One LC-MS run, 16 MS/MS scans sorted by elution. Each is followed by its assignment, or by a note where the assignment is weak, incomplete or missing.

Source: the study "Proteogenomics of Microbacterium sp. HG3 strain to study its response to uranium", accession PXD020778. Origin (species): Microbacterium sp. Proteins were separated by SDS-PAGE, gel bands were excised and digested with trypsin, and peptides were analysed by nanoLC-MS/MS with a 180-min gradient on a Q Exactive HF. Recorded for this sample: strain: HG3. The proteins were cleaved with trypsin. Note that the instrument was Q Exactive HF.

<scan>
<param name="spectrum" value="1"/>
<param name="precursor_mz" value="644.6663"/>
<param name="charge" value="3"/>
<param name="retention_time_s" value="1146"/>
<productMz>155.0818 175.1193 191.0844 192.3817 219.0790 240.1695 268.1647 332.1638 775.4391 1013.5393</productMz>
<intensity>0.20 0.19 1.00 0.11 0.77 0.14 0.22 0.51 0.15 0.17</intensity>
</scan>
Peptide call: M(ox)ALTATATAATHKEITER - fairly high
Elemental formula: C80H138N24O29S
Stretches of unproven order: M1-A2, T4-A10, T11-H12, K13-E17
Identified fragments: y(1) 175.1193, y(6) 775.4391, y(8) 1013.5393, b(2) 219.0790, b(3) 332.1638, b(2)-CH4SO 155.0818, b(3)-CH4SO 268.1647, a(2) 191.0844

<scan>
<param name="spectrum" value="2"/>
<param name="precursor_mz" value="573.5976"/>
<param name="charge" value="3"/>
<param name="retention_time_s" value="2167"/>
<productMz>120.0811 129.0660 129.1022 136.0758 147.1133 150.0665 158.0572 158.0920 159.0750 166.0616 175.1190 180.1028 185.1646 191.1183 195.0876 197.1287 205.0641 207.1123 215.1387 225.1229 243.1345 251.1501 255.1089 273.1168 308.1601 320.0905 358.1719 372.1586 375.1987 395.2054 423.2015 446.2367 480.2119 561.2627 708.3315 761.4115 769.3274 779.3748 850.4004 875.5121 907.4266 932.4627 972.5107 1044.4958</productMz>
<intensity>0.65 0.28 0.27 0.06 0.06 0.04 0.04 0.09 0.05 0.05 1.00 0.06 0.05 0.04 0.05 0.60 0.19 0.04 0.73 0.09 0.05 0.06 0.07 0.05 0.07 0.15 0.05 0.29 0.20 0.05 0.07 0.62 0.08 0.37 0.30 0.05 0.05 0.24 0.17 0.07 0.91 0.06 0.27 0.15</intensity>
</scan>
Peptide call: EIM(ox)GDIHGAAFDAAER - high
Elemental formula: C72H111N21O26S
Stretches of unproven order: E1-I2, M3-I6, A14-E15
Identified fragments: y(1) 175.1190, y(3) 375.1987, y(4) 446.2367, y(5) 561.2627, y(6) 708.3315, y(7) 779.3748, y(8) 850.4004, y(9) 907.4266, y(10) 1044.4958, b(2) 243.1345, y(1)-NH3 158.0920, y(3)-NH3 358.1719, b(2)-H2O 225.1229, b(3)-H2O 372.1586, a(2) 215.1387, internal-GA 129.0660, internal-HG 195.0876, internal-M(ox)G 205.0641, internal-IH 251.1501, internal-M(ox)GD 320.0905, internal-GDIH 423.2015, imm F 120.0811

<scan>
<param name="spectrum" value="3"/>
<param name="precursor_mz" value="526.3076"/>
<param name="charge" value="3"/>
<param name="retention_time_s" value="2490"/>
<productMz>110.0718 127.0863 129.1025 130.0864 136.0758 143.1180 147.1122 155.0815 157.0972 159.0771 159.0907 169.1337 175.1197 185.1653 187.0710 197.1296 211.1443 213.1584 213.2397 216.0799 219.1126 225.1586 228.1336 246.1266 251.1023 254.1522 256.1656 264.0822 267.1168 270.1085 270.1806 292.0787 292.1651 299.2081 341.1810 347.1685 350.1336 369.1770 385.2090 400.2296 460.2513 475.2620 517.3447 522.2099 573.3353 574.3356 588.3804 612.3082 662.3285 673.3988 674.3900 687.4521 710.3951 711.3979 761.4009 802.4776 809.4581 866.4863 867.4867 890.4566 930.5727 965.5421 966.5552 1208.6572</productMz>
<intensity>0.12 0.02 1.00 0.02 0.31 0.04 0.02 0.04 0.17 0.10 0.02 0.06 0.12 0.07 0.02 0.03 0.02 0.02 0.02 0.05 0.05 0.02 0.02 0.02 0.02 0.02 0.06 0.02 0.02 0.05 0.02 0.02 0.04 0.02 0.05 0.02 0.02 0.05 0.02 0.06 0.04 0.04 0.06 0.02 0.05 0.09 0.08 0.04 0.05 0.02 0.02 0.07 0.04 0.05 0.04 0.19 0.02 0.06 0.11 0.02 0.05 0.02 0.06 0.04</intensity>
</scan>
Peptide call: VGVIDYKDVATLRK - high
Elemental formula: C71H121N19O21
Protein: 30S ribosomal protein S18 (rpsR, A0ACD4B6I2)
Stretches of unproven order: V1-G2, D5-Y6, T11-R13
Identified fragments: y(1) 147.1122, y(4) 517.3447, y(5) 588.3804, y(6) 687.4521, y(7) 802.4776, y(8) 930.5727, y(10) 1208.6572, b(2) 157.0972, b(3) 256.1656, b(8) 890.4566, y(1)-NH3 130.0864, a(2) 129.1025, internal-VI-CO 185.1653, internal-VI 213.1584, internal-GVI 270.1806, internal-YK 292.1651, internal-GVID 385.2090, imm Y 136.0758

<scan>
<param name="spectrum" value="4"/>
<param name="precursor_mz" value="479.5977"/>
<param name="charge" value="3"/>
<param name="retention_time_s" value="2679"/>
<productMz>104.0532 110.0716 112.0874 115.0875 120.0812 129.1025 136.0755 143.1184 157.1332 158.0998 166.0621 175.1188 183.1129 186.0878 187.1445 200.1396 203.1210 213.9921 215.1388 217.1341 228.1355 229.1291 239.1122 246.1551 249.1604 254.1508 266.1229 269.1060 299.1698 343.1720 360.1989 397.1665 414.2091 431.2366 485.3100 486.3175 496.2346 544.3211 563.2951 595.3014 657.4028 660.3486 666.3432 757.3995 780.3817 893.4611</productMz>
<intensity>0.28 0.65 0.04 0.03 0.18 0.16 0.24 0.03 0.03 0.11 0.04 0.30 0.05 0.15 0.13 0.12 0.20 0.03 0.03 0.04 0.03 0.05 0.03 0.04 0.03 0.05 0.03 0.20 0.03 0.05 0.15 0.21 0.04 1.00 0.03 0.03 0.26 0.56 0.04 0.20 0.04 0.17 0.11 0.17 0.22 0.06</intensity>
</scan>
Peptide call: MHQVVANLLANAR - high
Elemental formula: C61H105N21O17S
Stretches of unproven order: M1-H2
Identified fragments: y(1) 175.1188, y(2) 246.1551, y(3) 360.1989, y(4) 431.2366, y(5) 544.3211, y(6) 657.4028, b(2) 269.1060, b(3) 397.1665, b(4) 496.2346, b(5) 595.3014, b(6) 666.3432, b(7) 780.3817, b(8) 893.4611, y(2)-NH3 229.1291, y(3)-NH3 343.1720, y(4)-NH3 414.2091, internal-AN 186.0878, internal-QV-CO 200.1396, internal-QV 228.1355, internal-HQ 266.1229, internal-ANL 299.1698, imm M 104.0532, imm H 110.0716, imm R-NH3 112.0874

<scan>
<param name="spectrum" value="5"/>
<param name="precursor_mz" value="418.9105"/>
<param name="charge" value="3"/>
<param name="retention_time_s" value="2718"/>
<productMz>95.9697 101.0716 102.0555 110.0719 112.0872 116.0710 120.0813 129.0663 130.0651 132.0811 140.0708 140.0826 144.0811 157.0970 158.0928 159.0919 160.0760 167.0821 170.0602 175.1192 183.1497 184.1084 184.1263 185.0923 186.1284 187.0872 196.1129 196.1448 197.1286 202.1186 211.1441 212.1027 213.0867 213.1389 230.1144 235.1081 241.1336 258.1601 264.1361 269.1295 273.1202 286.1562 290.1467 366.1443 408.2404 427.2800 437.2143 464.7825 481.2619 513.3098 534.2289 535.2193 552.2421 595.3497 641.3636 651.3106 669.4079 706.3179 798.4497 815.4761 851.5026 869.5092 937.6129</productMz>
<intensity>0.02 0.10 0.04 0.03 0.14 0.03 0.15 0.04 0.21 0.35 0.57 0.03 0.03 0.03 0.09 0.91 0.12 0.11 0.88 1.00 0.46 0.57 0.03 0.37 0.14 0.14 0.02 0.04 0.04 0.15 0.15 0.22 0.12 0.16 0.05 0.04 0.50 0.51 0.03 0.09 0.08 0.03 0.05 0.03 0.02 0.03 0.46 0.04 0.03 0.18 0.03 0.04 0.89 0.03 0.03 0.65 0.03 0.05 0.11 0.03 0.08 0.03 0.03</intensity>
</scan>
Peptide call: QTPIEEIIRR - fairly high
Elemental formula: C54H95N17O17
Stretches of unproven order: Q1-T2, E5-R9
Identified fragments: y(1) 175.1192, y(6) 815.4761, y(6)++ 408.2404, y(7)++ 464.7825, y(8)++ 513.3098, b(2) 230.1144, y(1)-NH3 158.0928, y(3)-NH3 427.2800, y(5)-NH3 669.4079, y(6)-NH3 798.4497, b(2)-H2O 212.1027, b(2)-NH3 213.0867, a(1) 101.0716, a(2) 202.1186, imm E 102.0555, imm R-NH3 112.0872

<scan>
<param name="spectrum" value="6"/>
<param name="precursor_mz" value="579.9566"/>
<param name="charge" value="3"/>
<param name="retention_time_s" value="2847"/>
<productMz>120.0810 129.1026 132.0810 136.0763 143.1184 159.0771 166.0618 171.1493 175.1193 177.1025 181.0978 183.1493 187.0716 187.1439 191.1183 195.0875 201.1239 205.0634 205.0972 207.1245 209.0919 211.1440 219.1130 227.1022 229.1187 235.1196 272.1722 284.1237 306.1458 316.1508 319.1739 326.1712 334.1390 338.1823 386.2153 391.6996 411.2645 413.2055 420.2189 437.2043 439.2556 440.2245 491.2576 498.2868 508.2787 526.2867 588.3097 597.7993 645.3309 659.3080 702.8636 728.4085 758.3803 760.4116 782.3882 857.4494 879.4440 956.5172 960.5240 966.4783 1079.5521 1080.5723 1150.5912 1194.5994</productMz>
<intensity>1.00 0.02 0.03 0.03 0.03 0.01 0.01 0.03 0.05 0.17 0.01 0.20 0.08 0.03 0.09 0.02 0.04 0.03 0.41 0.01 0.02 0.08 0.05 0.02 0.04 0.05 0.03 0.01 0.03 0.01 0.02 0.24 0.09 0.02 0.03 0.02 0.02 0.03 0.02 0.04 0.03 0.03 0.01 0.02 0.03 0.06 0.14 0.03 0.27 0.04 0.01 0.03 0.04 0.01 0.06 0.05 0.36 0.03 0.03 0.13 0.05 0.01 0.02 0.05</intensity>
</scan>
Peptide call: FGEPLDLSPHGPATSGR - fairly high; alternatively FGEPIDLSPHGPATSGR - very low
Leucine and isoleucine cannot be told apart here.
Elemental formula: C76H116N22O25
Stretches of unproven order: F1-G2, P4-L5, S15-G16
Identified fragments under the best match: y(1) 175.1193, y(3) 319.1739, y(4) 420.2189, y(5) 491.2576, y(6) 588.3097, y(7) 645.3309, y(8) 782.3882, y(8)++ 391.6996, y(9) 879.4440, y(9)++ 440.2245, y(10) 966.4783, y(11) 1079.5521, y(12) 1194.5994, y(12)++ 597.7993, y(14)++ 702.8636, b(2) 205.0972, b(3) 334.1390, b(6) 659.3080, y(15)-H2O++ 758.3803, a(2) 177.1025, a(3) 306.1458, internal-GE-CO 159.0771, internal-PL-CO 183.1493, internal-GE 187.0716, internal-HG 195.0875, internal-LS 201.1239, internal-PH-CO 207.1245, internal-EP-H2O 209.0919, internal-PL 211.1440, internal-EP 227.1022, internal-LD 229.1187, internal-PH 235.1196, internal-GEP 284.1237, internal-DLS 316.1508, internal-PLD 326.1712, internal-DLSP 413.2055, internal-PLDL 439.2556, internal-PLDLS 526.2867, imm F 120.0810

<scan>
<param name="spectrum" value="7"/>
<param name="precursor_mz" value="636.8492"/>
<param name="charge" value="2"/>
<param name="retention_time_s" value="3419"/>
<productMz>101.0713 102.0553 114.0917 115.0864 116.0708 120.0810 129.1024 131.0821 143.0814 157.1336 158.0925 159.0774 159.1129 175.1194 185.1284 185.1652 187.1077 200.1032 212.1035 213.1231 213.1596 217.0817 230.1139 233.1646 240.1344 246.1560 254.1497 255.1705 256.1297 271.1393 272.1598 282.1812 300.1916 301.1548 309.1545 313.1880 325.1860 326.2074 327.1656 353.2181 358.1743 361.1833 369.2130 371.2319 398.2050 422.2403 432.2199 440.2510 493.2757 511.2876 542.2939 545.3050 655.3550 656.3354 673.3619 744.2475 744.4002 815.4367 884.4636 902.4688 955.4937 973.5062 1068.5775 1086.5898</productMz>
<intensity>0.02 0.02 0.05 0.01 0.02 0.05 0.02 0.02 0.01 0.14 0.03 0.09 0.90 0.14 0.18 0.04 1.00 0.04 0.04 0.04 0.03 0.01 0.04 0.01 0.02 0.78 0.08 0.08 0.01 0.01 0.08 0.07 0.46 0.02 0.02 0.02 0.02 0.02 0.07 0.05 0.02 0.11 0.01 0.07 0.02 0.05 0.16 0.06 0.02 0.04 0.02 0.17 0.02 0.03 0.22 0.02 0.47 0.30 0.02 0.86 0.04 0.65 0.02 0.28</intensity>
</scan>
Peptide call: SVLASAAQLADAR - high
Elemental formula: C53H93N17O19
Stretches of unproven order: S1-V2
Identified fragments: y(1) 175.1194, y(2) 246.1560, y(3) 361.1833, y(4) 432.2199, y(5) 545.3050, y(6) 673.3619, y(7) 744.4002, y(8) 815.4367, y(9) 902.4688, y(10) 973.5062, y(11) 1086.5898, b(2) 187.1077, b(3) 300.1916, b(4) 371.2319, y(1)-NH3 158.0925, y(6)-H2O 655.3550, y(6)-NH3 656.3354, y(9)-H2O 884.4636, y(10)-H2O 955.4937, y(11)-H2O 1068.5775, b(3)-H2O 282.1812, b(4)-H2O 353.2181, b(5)-H2O 440.2510, b(6)-H2O 511.2876, a(2) 159.1129, internal-AA-CO 115.0864, internal-AS-CO 131.0821, internal-AA 143.0814, internal-LA-CO 157.1336, internal-AS 159.0774, internal-LA 185.1284, internal-VL-CO 185.1652, internal-AQ 200.1032, internal-ASA-H2O 212.1035, internal-VL 213.1596, internal-ASA 230.1139, internal-LAS-H2O 254.1497, internal-AAQ 271.1393, internal-LAS 272.1598, internal-AQL 313.1880, internal-SAAQ 358.1743, imm Q 101.0713

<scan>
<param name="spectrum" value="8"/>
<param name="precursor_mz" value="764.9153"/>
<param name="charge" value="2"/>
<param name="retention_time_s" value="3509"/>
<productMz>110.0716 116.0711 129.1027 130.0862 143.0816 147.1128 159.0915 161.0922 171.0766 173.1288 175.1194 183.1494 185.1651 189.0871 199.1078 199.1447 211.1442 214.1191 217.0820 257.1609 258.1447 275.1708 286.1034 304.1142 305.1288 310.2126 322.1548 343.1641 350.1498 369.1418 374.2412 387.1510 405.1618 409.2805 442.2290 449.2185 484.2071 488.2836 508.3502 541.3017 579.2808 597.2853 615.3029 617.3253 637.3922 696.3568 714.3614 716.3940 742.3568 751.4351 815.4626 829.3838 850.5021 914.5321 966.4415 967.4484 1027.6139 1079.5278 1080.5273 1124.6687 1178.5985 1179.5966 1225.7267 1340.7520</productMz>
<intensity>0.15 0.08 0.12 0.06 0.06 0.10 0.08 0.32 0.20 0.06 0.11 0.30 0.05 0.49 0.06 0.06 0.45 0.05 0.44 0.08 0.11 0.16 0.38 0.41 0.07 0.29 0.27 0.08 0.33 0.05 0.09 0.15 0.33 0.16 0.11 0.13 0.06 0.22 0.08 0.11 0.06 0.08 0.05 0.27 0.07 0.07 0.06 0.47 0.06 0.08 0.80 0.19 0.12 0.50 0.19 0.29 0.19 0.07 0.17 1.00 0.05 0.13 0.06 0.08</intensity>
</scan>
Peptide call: TSDTPLVVVENVQK - high
Elemental formula: C66H113N17O24
Stretches of unproven order: T1-S2
Identified fragments: y(1) 147.1128, y(2) 275.1708, y(3) 374.2412, y(4) 488.2836, y(5) 617.3253, y(6) 716.3940, y(7) 815.4626, y(8) 914.5321, y(9) 1027.6139, y(10) 1124.6687, y(11) 1225.7267, y(12) 1340.7520, b(2) 189.0871, b(3) 304.1142, b(4) 405.1618, b(6) 615.3029, b(7) 714.3614, y(1)-H2O 129.1027, y(1)-NH3 130.0862, y(2)-H2O 257.1609, y(2)-NH3 258.1447, b(2)-H2O 171.0766, b(3)-H2O 286.1034, b(4)-H2O 387.1510, b(5)-H2O 484.2071, b(6)-H2O 597.2853, b(7)-H2O 696.3568, a(2) 161.0922, internal-PL-CO 183.1494, internal-TP 199.1078, internal-VV 199.1447, internal-PL 211.1442, internal-NV 214.1191, internal-DT 217.0820, internal-PLV 310.2126, internal-VEN 343.1641, internal-PLVV 409.2805, internal-VVEN 442.2290, internal-PLVVV 508.3502, internal-PLVVVE 637.3922

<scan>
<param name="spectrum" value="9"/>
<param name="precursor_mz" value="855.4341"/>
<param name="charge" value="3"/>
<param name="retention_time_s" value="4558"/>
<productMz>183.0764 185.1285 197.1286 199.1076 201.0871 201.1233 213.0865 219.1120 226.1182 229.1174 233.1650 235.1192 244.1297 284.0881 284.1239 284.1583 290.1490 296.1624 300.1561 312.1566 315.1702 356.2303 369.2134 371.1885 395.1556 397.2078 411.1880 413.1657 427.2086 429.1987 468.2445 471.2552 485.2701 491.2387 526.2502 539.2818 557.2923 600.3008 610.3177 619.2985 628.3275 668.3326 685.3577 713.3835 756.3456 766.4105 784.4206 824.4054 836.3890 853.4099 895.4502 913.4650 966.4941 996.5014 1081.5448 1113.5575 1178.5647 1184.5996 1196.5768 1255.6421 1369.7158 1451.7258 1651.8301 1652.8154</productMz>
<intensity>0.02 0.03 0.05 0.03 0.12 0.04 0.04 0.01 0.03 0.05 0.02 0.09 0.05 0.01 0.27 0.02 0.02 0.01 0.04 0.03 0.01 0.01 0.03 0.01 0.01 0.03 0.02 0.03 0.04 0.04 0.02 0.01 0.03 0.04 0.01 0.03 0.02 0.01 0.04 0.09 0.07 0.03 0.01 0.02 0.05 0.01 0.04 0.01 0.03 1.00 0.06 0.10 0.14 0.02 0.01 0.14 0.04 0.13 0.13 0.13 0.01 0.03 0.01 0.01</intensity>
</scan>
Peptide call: EALDKAGVEPADIAAFIPHQANMR - high
Elemental formula: C112H178N32O35S
Stretches of unproven order: E1-A2, L3-D4, P10-A11, P18-H19, A21-R24
Identified fragments: y(4) 491.2387, y(5) 619.2985, y(7) 853.4099, y(7)++ 427.2086, y(8) 966.4941, y(9) 1113.5575, y(10) 1184.5996, y(11) 1255.6421, y(15) 1651.8301, b(2) 201.0871, b(4) 429.1987, b(5) 557.2923, b(6) 628.3275, b(7) 685.3577, b(8) 784.4206, b(9) 913.4650, b(11) 1081.5448, b(12) 1196.5768, b(15) 1451.7258, y(7)-NH3 836.3890, b(2)-H2O 183.0764, b(3)-H2O 296.1624, b(4)-H2O 411.1880, b(5)-H2O 539.2818, b(6)-H2O 610.3177, b(7)-NH3 668.3326, b(8)-H2O 766.4105, b(9)-H2O 895.4502, b(12)-H2O 1178.5647, internal-AL 185.1285, internal-LD-CO 201.1233, internal-AF 219.1120, internal-LD 229.1174, internal-PH 235.1192, internal-DK 244.1297, internal-PAD 284.1239, internal-AAF 290.1490, internal-ALD 300.1561, internal-KAGV 356.2303, internal-VEPA 397.2078, internal-EPAD 413.1657, internal-PADIA 468.2445

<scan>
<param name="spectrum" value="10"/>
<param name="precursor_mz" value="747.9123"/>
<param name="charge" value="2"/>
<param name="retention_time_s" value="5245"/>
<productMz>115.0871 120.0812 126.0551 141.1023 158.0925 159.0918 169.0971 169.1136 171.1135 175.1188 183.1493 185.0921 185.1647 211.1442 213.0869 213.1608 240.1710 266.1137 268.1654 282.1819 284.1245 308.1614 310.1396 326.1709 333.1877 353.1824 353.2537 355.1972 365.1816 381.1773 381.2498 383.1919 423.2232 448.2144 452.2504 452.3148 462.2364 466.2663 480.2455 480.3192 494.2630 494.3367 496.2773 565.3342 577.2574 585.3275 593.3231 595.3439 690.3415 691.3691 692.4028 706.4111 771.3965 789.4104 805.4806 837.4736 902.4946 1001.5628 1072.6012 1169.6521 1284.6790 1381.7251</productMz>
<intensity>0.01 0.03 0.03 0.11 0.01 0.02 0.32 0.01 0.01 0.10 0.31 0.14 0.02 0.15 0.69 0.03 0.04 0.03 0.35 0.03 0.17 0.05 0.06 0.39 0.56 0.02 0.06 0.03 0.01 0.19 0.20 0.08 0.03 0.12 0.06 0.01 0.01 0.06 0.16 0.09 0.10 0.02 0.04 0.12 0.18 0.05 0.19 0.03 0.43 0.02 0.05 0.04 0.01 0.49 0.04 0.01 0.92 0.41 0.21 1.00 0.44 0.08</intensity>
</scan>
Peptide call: LPDPAVLVLEDGTR - high
Elemental formula: C66H111N17O22
Protein: Carbamoyl phosphate synthase small chain (carA, A0A4Y4B5E5)
Stretches of unproven order: G12-T13
Identified fragments: y(1) 175.1188, y(3) 333.1877, y(4) 448.2144, y(5) 577.2574, y(6) 690.3415, y(7) 789.4104, y(8) 902.4946, y(9) 1001.5628, y(10) 1072.6012, y(11) 1169.6521, y(11)++ 585.3275, y(12) 1284.6790, y(13) 1381.7251, y(13)++ 691.3691, b(2) 211.1442, b(3) 326.1709, b(4) 423.2232, b(5) 494.2630, b(6) 593.3231, b(7) 706.4111, b(8) 805.4806, y(1)-NH3 158.0925, y(7)-H2O 771.3965, b(3)-H2O 308.1614, a(2) 183.1493, a(5) 466.2663, a(6) 565.3342, internal-PA-CO 141.1023, internal-PA 169.0971, internal-AV 171.1135, internal-PD-CO 185.0921, internal-VL-CO 185.1647, internal-PD 213.0869, internal-VL 213.1608, internal-PAV 268.1654, internal-DPA 284.1245, internal-PDP 310.1396, internal-PDPA 381.1773, internal-PAVL 381.2498, internal-DPAV 383.1919, internal-PDPAV 480.2455, internal-PAVLV 480.3192

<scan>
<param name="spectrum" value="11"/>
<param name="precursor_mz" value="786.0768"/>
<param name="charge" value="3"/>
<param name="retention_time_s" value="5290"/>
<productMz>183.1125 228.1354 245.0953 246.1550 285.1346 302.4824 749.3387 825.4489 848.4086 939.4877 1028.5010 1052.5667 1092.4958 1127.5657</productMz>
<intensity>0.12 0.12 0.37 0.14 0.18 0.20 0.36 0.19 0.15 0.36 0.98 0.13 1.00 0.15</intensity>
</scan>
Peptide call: QVLDLGAQNLIVPM(ox)VSSAEEAR - fairly high
Elemental formula: C100H170N28O35S
Stretches of unproven order: Q1-V2, L3-Q8, I11-V12, P13-M14, S16-E20, A21-R22
Identified fragments: y(2) 246.1550, y(7) 749.3387, y(8) 848.4086, y(10) 1092.4958, b(2) 228.1354, b(8) 825.4489, b(9) 939.4877, b(10) 1052.5667, y(10)-CH4SO 1028.5010, y(11)-CH4SO 1127.5657, internal-PM(ox) 245.0953

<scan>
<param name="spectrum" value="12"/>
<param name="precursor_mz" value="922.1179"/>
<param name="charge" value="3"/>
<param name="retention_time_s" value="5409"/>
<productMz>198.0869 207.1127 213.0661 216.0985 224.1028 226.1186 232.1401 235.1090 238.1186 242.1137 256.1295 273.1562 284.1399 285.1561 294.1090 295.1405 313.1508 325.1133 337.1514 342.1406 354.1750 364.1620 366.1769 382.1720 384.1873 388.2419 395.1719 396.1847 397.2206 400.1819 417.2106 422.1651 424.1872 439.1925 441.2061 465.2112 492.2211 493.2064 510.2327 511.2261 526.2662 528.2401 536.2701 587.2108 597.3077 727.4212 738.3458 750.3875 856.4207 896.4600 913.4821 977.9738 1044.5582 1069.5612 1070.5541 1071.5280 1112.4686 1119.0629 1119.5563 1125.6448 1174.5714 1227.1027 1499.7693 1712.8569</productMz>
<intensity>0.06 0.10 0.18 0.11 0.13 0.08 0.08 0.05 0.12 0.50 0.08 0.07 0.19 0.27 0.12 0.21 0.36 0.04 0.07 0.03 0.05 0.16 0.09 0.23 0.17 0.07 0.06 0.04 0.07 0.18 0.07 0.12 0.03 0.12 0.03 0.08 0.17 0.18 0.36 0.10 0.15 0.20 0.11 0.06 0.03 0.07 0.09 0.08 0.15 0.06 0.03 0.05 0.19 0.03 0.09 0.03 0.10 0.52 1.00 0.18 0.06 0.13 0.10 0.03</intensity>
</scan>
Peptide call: SGPASQPWLEPDVC(cam)DVIGELPERGR - fairly high
Elemental formula: C119H186N34O40S
Stretches of unproven order: S1-P3, P7-E10, P11-D12, V13-D15, V16-I17, G18-E19, L20-E22, G24-R25
Identified fragments: y(2) 232.1401, y(3) 388.2419, y(6) 727.4212, y(8) 913.4821, y(10) 1125.6448, y(13) 1499.7693, y(13)++ 750.3875, y(15)++ 856.4207, y(19)++ 1119.0629, b(3) 242.1137, b(4) 313.1508, b(5) 400.1819, b(6) 528.2401, y(5)-NH3 597.3077, y(8)-NH3 896.4600, y(20)-NH3++ 1174.5714, b(3)-H2O 224.1028, b(4)-H2O 295.1405, b(5)-H2O 382.1720, b(6)-H2O 510.2327, a(4) 285.1561, internal-SQ-H2O 198.0869, internal-SQ 216.0985, internal-QP 226.1186, internal-PAS-H2O 238.1186, internal-PAS 256.1295, internal-PW 284.1399, internal-PASQ 384.1873, internal-PWL 397.2206, internal-PWLE 526.2662, internal-PDVC(cam)D 587.2108, internal-PWLEPD 738.3458, y(19)++ M+1 1119.5563

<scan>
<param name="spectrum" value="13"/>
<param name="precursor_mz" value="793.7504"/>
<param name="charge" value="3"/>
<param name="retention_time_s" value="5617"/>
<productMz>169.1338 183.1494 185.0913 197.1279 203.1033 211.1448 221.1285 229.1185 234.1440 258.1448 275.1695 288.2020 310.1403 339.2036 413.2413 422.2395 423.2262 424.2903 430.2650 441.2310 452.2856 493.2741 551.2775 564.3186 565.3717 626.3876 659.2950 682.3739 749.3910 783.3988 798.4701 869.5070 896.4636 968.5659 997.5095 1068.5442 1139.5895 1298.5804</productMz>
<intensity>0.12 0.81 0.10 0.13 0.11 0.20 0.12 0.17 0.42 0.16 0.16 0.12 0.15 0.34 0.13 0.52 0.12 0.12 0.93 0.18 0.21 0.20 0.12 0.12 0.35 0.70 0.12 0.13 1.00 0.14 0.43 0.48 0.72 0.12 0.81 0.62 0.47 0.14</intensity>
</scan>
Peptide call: LDVSDEPANVEEIVATAPVPVSK - fairly high
Elemental formula: C104H171N25O38
Stretches of unproven order: L1-D2, V3-E6, P7-E12, T16-A17, P18-V19, P20-V21, S22-K23
Identified fragments: y(2) 234.1440, y(4) 430.2650, y(6) 626.3876, y(8) 798.4701, y(9) 869.5070, y(10) 968.5659, b(2) 229.1185, b(6) 659.2950, b(12) 1298.5804, y(4)-NH3 413.2413

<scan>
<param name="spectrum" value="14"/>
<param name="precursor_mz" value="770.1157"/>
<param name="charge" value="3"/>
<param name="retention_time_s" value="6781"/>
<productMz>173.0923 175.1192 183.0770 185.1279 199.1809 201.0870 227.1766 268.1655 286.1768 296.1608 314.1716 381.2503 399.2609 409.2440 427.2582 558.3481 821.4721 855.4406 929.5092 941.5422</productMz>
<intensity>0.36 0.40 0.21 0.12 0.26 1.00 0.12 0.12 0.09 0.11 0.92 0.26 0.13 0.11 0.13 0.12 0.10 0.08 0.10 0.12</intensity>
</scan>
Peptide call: EALILQTALILGSIGAADQVRR - low
Identified fragments: y(1) 175.1192, y(4) 558.3481, y(18)++ 941.5422, b(2) 201.0870, b(3) 314.1716, b(4) 427.2582, y(8)-NH3 855.4406, b(2)-H2O 183.0770, b(3)-H2O 296.1608, b(4)-H2O 409.2440, a(2) 173.0923, a(3) 286.1768, a(4) 399.2609, internal-AL 185.1279, internal-LI-CO 199.1809, internal-LI 227.1766

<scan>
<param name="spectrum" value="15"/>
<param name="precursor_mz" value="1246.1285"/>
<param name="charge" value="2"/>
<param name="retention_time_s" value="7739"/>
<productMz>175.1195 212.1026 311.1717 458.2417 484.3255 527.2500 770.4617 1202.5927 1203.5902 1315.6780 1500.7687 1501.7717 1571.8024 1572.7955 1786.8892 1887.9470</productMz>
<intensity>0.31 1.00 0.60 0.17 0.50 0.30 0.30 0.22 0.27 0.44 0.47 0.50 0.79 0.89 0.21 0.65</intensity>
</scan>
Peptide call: FFPNVTDVAGQLWMDANTPLVR - fairly high
Elemental formula: C114H171N29O32S
Stretches of unproven order: F1-V8, G10-Q11, W13-D15, A16-T18, P19-V21
Identified fragments: y(1) 175.1195, y(4) 484.3255, y(7) 770.4617, y(10) 1202.5927, y(11) 1315.6780, y(13) 1500.7687, y(14) 1571.8024, internal-PNV 311.1717, internal-FPNV 458.2417, internal-PNVTD 527.2500, y(10) M+1 1203.5902, y(13) M+1 1501.7717, y(14) M+1 1572.7955

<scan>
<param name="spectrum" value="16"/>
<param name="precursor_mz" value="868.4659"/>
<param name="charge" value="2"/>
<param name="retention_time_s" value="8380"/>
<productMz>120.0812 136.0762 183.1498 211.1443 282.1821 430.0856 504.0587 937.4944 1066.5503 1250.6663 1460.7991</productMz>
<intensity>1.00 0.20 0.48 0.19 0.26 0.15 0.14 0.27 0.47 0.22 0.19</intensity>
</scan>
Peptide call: GAFPIALEAFLNSVMR - fairly high
Elemental formula: C80H126N20O21S
Stretches of unproven order: G1-F3, P4-I5, A6-L7, A9-R16
Identified fragments: y(8) 937.4944, y(9) 1066.5503, y(11) 1250.6663, y(13) 1460.7991, internal-PI-CO 183.1498, internal-PI 211.1443, internal-PIA 282.1821, imm F 120.0812